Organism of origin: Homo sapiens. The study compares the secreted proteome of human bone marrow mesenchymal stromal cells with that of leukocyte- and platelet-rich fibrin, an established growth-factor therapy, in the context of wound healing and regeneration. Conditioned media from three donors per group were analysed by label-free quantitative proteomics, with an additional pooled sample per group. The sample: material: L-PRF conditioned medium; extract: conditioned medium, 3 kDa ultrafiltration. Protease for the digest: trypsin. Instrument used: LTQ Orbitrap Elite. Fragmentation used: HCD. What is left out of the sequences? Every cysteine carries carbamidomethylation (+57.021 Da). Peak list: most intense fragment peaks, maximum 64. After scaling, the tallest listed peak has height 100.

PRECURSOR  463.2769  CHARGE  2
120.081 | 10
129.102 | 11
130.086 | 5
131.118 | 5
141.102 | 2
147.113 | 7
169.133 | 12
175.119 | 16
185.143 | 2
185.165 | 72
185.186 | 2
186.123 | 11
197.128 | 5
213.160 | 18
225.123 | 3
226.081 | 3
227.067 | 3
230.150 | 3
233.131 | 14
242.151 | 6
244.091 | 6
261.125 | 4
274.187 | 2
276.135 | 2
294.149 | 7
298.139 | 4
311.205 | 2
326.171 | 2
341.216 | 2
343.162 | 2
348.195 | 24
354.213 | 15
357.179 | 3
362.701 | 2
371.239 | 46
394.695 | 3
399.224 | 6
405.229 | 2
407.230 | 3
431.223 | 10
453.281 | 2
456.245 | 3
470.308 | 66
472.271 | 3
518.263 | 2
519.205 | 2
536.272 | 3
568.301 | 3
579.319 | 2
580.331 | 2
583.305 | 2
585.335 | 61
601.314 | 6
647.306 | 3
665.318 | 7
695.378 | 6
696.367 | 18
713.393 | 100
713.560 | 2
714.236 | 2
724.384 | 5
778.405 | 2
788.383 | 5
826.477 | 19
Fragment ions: int VP-CO 169.13; y1 175.12; a2 185.17; int VP 197.13; b2 213.16; int LQ 242.15; int QD 244.09; y2 274.19; b3 341.22; int QDV 343.16; y6-H2O++ 348.20; y3-NH3 354.21; int LQD 357.18; y3 371.24; y7-NH3++ 405.23; y4-NH3 453.28; b4 456.25; y4 470.31; y5 585.34; y6-H2O 695.38; y6-NH3 696.37; y6 713.39; y7 826.48
Potential peptides:
* VLQDVPVR 0.99
Mods: none | Chemical formula: C41H72N12O12 | Theoretical neutral mass: 924.5393 Da | Precursor error: -0.0 ppm | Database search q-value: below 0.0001 | Species: Homo sapiens | Observed mass: 924.539 Da | Cleavage: one end was not made by the enzyme | Order not fixed by the main ion series: none